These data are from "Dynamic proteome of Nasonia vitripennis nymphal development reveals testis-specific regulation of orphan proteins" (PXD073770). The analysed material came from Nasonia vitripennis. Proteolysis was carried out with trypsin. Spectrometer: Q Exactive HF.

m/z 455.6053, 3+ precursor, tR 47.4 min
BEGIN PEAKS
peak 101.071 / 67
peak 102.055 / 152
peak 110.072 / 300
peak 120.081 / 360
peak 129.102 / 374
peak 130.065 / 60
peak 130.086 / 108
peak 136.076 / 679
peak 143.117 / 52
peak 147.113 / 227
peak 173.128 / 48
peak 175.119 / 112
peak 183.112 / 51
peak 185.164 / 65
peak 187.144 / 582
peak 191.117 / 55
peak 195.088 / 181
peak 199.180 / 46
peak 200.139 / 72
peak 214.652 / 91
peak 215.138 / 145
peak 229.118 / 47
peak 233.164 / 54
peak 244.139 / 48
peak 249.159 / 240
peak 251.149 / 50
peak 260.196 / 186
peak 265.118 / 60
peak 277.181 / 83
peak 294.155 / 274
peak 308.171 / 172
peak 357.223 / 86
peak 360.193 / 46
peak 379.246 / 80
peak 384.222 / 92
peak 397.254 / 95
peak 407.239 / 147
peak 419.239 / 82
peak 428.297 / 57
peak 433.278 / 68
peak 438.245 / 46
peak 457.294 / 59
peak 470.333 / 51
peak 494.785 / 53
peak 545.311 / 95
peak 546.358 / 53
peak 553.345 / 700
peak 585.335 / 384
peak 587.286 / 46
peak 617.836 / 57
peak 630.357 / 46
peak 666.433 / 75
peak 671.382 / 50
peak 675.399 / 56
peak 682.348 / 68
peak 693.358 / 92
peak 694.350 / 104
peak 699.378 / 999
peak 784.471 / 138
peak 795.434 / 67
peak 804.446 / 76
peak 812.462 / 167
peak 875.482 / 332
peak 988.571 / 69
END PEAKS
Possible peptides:
* SRLVENIVGHLK, probability 0.99
Molecular formula: C60H105N19O17
Precursor error: +0.4 ppm
Matched intensity: 52%
Cleavages seen: 8 of 11
Protein's organism: Nasonia vitripennis
Order not fixed by the main ion series: S1-R2, V4-E5, V8-G9
Matched peaks:
BEGIN PEAKS
peak 101.071 / 67 [unknown]
peak 102.055 / 152 [Imm-E]
peak 110.072 / 300 [Imm-H]
peak 120.081 / 360 [unknown]
peak 129.102 / 374 [y1-H2O]
peak 130.065 / 60 [unknown]
peak 130.086 / 108 [y1-NH3]
peak 136.076 / 679 [unknown]
peak 143.117 / 52 [unknown]
peak 147.113 / 227 [y1]
peak 173.128 / 48 [unknown]
peak 175.119 / 112 [unknown]
peak 183.112 / 51 [unknown]
peak 185.164 / 65 [unknown]
peak 187.144 / 582 [unknown]
peak 191.117 / 55 [unknown]
peak 195.088 / 181 [unknown]
peak 199.180 / 46 [unknown]
peak 200.139 / 72 [unknown]
peak 214.652 / 91 [unknown]
peak 215.138 / 145 [unknown]
peak 229.118 / 47 [unknown]
peak 233.164 / 54 [unknown]
peak 244.139 / 48 [b2]
peak 249.159 / 240 [unknown]
peak 251.149 / 50 [unknown]
peak 260.196 / 186 [y2]
peak 265.118 / 60 [unknown]
peak 277.181 / 83 [unknown]
peak 294.155 / 274 [internal VGH]
peak 308.171 / 172 [internal GHL]
peak 357.223 / 86 [b3]
peak 360.193 / 46 [unknown]
peak 379.246 / 80 [y3-H2O]
peak 384.222 / 92 [internal NIVG]
peak 397.254 / 95 [y3]
peak 407.239 / 147 [internal IVGH]
peak 419.239 / 82 [unknown]
peak 428.297 / 57 [unknown]
peak 433.278 / 68 [unknown]
peak 438.245 / 46 [unknown]
peak 457.294 / 59 [unknown]
peak 470.333 / 51 [unknown]
peak 494.785 / 53 [unknown]
peak 545.311 / 95 [unknown]
peak 546.358 / 53 [unknown]
peak 553.345 / 700 [y5]
peak 585.335 / 384 [b5]
peak 587.286 / 46 [unknown]
peak 617.836 / 57 [unknown]
peak 630.357 / 46 [unknown]
peak 666.433 / 75 [y6]
peak 671.382 / 50 [a6]
peak 675.399 / 56 [unknown]
peak 682.348 / 68 [b6-NH3]
peak 693.358 / 92 [unknown]
peak 694.350 / 104 [unknown]
peak 699.378 / 999 [b6]
peak 784.471 / 138 [a7]
peak 795.434 / 67 [b7-NH3]
peak 804.446 / 76 [unknown]
peak 812.462 / 167 [b7]
peak 875.482 / 332 [unknown]
peak 988.571 / 69 [unknown]
END PEAKS